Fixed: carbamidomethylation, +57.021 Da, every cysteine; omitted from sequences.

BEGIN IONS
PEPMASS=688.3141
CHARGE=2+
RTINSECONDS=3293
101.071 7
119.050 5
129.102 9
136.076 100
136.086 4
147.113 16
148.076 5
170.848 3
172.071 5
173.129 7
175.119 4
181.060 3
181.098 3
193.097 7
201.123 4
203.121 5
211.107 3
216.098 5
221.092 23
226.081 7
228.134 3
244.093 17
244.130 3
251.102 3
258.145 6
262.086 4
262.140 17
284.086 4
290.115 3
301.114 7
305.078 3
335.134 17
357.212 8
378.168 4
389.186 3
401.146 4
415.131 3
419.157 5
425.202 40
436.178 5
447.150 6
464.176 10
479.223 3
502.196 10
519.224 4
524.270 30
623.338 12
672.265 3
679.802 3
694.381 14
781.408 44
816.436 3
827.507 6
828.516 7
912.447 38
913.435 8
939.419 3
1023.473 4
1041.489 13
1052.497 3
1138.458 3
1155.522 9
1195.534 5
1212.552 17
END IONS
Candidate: YGNEMSAVVYDK
Certainty: 99%
PTMs: none
Monoisotopic mass: 1374.6126 Da
Precursor mass error: +0.8 ppm
Matched intensity: 80%
Backbone bonds with an ion: 11 of 11
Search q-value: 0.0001
Protein: Lipoxygenase (AXG93_2507s1220, A0A176W5K5)
Protein positions: 704-715
Species: Marchantia polymorpha
Precursor neutral mass: 1374.614 Da
Order not fixed by the main ion series: none
Labelled peaks:
imm(Y): 136.076
y7: 781.408
y3: 425.202
y8: 912.447
y4: 524.270
b2: 221.092
internal NE: 244.093
y11: 1212.552
b3: 335.134
y2: 262.140
y1: 147.113
y6: 694.381
y9: 1041.489
y5: 623.338
b4: 464.176
y10: 1155.522
y1-H2O: 129.102
internal SAVV: 357.212
a2: 193.097
internal NE-H2O: 226.081
internal GNE: 301.114
internal SAV: 258.145
b4-NH3: 447.150
internal NE-CO: 216.098
internal EMSA: 419.157
a4: 436.178
internal GN: 172.071
y11-NH3: 1195.534
y9-H2O: 1023.473
internal VYD: 378.168
parent-NH3++: 679.802
internal MSA: 290.115
internal MSAV: 389.186
y2-H2O: 244.130

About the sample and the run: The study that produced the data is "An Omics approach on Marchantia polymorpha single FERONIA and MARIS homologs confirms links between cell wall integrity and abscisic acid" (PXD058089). Material from Marchantia polymorpha was analysed. The sample: run type: fraction series; material: thallus with rhizoids; pooled conditions: Tak-1, Tak-2, Mpfer-1, Mpmri-1; extract: strong cation exchange fractionation; fraction: SCX fraction 5. Digested with trypsin. Spectra from Q Exactive Plus, fragmentation method HCD.